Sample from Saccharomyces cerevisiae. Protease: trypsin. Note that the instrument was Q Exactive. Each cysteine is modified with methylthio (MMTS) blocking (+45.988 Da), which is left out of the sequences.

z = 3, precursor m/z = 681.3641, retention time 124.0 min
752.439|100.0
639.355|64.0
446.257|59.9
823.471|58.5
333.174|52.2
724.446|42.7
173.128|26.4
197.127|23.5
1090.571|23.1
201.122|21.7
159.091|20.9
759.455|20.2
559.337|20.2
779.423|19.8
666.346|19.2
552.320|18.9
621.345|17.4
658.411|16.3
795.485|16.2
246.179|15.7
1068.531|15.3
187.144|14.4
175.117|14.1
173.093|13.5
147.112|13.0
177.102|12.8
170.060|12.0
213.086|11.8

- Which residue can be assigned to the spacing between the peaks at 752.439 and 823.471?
  Between the peaks lies a gap of 71.032, matching alanine (A), for which the residue mass is 71.037.

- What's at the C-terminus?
  K = lysine.

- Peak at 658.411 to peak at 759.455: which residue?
  The gap amounts to 101.044; the matching residue is threonine (T) at residue mass 101.048.

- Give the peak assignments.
  147.112 (y(1) +K), 333.174 (y(3) +AD), 446.257 (y(4) +I), 559.337 (y(5) +I), 658.411 (y(6) +V), 759.455 (y(7) +T), 1090.571 (y(10) +DDT), 552.320 (b(5)), 639.355 (b(6) +S), 752.439 (b(7) +I), 823.471 (b(8) +A), 621.345 (b(6)-H2O), 724.446 (a(7)), 173.128 (internal IS-CO), 201.122 (internal IS)

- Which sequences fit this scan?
  RPNAISIAEDDTTVIIADK
Confidence in the match: 99%
Could also be: nothing close

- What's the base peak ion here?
  The peak at m/z 752.439 is assigned to b(7), which represents the first 7 residues (RPNAISI), charge 1+.

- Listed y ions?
  y1, y3, y4, y5, y6, y7 and y10.